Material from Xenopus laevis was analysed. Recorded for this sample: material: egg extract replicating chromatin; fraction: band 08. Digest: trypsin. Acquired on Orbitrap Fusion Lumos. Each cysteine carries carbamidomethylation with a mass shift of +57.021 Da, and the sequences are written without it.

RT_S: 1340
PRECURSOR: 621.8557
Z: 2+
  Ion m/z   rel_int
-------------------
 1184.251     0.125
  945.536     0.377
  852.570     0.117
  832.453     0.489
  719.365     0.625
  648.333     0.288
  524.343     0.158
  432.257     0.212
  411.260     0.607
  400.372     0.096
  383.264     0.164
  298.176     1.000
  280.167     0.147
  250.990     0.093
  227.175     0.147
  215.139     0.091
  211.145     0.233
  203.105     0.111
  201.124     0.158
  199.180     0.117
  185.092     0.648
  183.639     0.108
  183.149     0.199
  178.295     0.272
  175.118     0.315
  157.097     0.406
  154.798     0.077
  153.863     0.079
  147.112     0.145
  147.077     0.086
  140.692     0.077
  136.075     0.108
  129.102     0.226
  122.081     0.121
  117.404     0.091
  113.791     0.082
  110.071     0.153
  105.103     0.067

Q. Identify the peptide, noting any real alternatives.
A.
  SPILIATDVASR [near certain]

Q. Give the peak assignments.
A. 157.097: a_2, 175.118: y_1, 183.149: internal PI-CO, 185.092: b_2, 199.180: internal IL-CO, 211.145: internal PI, 227.175: internal IL, 280.167: b_3-H2O, 298.176: b_3, 383.264: a_4, 411.260: b_4, 432.257: y_4, 524.343: b_5, 648.333: y_6, 719.365: y_7, 832.453: y_8, 945.536: y_9

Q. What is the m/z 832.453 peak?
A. Assignment for m/z 832.453: y_8, i.e. the last 8 residues (IATDVASR), charge 1+.

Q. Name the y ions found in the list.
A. y1, y4, y6, y7, y8 and y9.